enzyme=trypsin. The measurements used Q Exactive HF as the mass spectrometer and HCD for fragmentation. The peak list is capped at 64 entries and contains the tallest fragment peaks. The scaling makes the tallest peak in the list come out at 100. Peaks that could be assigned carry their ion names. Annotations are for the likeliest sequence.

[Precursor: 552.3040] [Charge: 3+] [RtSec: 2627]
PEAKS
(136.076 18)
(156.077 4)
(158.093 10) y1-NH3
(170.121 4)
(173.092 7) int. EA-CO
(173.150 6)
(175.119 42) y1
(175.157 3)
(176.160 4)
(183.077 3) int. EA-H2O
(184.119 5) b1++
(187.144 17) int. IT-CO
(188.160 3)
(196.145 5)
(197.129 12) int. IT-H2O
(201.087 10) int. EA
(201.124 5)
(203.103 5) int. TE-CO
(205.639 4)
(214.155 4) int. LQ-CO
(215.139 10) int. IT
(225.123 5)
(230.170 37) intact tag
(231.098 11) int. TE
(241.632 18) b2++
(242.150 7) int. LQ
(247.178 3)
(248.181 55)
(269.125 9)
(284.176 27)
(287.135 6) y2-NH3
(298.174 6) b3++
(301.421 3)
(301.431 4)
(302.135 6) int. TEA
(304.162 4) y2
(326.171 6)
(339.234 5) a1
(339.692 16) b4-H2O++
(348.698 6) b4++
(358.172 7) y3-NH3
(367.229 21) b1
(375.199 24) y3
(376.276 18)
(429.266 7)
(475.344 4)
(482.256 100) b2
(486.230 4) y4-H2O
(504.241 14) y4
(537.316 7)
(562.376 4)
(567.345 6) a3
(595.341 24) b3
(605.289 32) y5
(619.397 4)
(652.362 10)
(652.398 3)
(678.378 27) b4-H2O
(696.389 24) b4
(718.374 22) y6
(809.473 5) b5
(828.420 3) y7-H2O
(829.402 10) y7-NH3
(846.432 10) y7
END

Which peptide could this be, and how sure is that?
1) (tmt)-HDITLQLTEAER, 99%

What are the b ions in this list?
b1, b2, b3, b4 and b5.

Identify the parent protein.
Leucine zipper protein 1 (Luzp1, Q8R4U7), residues 850 to 861; the same sequence is also encoded elsewhere (other genes: 1).